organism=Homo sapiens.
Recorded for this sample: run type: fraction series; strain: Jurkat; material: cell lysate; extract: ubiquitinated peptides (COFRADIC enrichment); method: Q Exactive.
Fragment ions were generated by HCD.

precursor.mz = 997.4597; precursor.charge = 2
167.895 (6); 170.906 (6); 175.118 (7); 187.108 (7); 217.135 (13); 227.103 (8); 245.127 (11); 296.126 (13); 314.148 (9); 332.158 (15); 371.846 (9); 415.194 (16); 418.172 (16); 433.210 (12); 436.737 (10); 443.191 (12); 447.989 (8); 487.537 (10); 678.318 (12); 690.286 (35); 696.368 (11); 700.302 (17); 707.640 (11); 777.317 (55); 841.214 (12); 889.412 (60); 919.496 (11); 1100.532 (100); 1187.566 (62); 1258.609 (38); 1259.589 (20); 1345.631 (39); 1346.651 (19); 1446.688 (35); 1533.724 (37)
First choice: ESPFSTSASPLLSGSQHFD
Est. probability: 99%
Modified residues: none; Formula: C87H128N22O32; Monoisotopic mass: 1992.9065 Da; Share of listed intensity explained: 74%; Cleavages seen: 10 of 18; Protein match: Exportin-1 (XPO1, O14980); Protein positions: 383-401; Order not shown by the fragments: E1-S2, P3-F4, P10-L12, G14-Q16, H17-D19
Ion assignments:
217.135	int PF-CO
245.127	int PF
296.126	b3-H2O
314.148	int SPF-H2O
332.158	int SPF
418.172	y3
433.210	int PFST
443.191	b4-H2O
690.286	y6
777.317	y7
889.412	y17++
1100.532	y10
1187.566	y11
1258.609	y12
1345.631	y13
1446.688	y14
1533.724	y15